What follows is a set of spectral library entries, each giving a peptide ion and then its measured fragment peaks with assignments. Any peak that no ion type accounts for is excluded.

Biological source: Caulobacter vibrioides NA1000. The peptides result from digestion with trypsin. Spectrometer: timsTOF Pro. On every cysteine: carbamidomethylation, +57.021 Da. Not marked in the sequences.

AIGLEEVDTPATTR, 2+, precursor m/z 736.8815
1288.62  19 [y_12]
1118.54  28 [y_10]
989.49  61 [y_9]
860.44  57 [y_8]
761.38  100 [y_7]
744.36  8 [y_7-17]
712.38  19 [b_7]
646.35  58 [y_6]
636.32  16 [y_12-17^2+]
613.32  11 [b_6]
559.77  18 [y_10^2+]
545.31  45 [y_5]
484.27  40 [b_5]
473.19  7 [int(EEVD)]
429.20  14 [int(GLEE)]
371.19  7 [int(TPAT)]
355.23  13 [b_4]
242.15  26 [b_3]
Confidence: confident, 99%

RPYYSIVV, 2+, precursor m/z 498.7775
879.47  34 [b_7]
851.47  23 [a_7]
780.40  78 [b_6]
752.41  100 [a_6]
667.32  49 [b_5]
649.31  31 [b_5-18]
639.33  8 [a_5]
580.28  9 [b_4]
417.22  6 [b_3]
237.13  6 [b_2-17]
Confidence: fairly confident, 95%

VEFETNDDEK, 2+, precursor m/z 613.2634
1126.45  23 [y_9]
1108.43  4 [y_9-18]
997.41  100 [y_8]
980.39  8 [y_8-17]
979.40  3 [y_8-18]
850.34  91 [y_7]
721.30  83 [y_6]
704.28  5 [y_6-17]
620.25  28 [y_5]
606.28  6 [b_5]
603.23  5 [y_5-17]
506.21  10 [y_4]
499.21  11 [y_8^2+]
490.21  16 [y_8-18^2+]
406.16  3 [int(EFE)]
391.18  10 [y_3]
378.16  7 [int(FET)]
376.19  7 [b_3]
258.15  6 [y_2-18]
229.11  16 [b_2]
201.12  5 [a_2]
Confidence: confident, 99%